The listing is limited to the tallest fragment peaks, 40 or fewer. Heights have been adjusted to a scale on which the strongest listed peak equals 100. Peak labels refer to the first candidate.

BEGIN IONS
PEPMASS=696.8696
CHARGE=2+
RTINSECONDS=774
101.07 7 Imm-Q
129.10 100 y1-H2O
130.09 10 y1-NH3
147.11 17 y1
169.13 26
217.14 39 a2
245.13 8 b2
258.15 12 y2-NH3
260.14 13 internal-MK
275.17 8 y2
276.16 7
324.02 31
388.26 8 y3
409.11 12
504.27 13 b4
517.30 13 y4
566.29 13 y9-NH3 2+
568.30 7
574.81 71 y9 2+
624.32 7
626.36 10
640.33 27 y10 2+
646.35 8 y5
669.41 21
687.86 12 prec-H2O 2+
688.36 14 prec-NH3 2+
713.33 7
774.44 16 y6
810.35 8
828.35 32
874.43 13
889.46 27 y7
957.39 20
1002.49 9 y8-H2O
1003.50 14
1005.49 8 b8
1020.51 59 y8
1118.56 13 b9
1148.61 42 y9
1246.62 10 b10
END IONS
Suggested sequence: LMKMDKEELQK - 99%
Modifications: none | Formula: C59H105N15O19S2 | Precursor error: +6.7 ppm | Intensity explained: 73% | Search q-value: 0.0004 | Residues the ladder does not order: none

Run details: Species of origin: Desulfofundulus sp. TPOSR. The protease here was trypsin. MS/MS on Orbitrap Exploris 480, fragmentation by HCD.